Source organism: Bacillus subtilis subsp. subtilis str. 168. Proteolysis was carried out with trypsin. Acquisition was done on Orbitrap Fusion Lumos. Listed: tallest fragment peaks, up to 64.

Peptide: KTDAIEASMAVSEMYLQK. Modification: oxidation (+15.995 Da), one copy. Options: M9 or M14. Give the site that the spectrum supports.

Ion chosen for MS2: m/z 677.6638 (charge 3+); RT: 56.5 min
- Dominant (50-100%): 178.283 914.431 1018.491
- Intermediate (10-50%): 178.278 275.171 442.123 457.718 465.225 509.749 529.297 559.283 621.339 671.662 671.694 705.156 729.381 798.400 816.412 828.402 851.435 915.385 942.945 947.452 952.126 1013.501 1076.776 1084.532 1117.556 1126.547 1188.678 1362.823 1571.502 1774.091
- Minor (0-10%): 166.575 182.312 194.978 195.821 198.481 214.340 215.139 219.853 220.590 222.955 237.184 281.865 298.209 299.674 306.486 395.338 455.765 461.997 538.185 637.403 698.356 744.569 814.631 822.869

The modification is placed on M14, which gives KTDAIEASMAVSEM(ox)YLQK. The evidence from b11^2 at 559.283, y7 at 914.431 and b10 at 1018.491 fits M14 and not M9.

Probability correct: 0.99
Ions assigned: {"y2": 275.17, "y5": 698.36, "y7": 914.43, "y7^2": 457.72, "y8": 1013.50, "y9": 1084.53, "b5": 529.30, "b7": 729.38, "b8": 816.41, "b9": 947.45, "b10": 1018.49, "b10^2": 509.75, "b11": 1117.56, "b11^2": 559.28, "b17^2": 942.95, "b8-H2O": 798.40, "b9-H2O^2": 465.23, "parent-H2O^3": 671.66}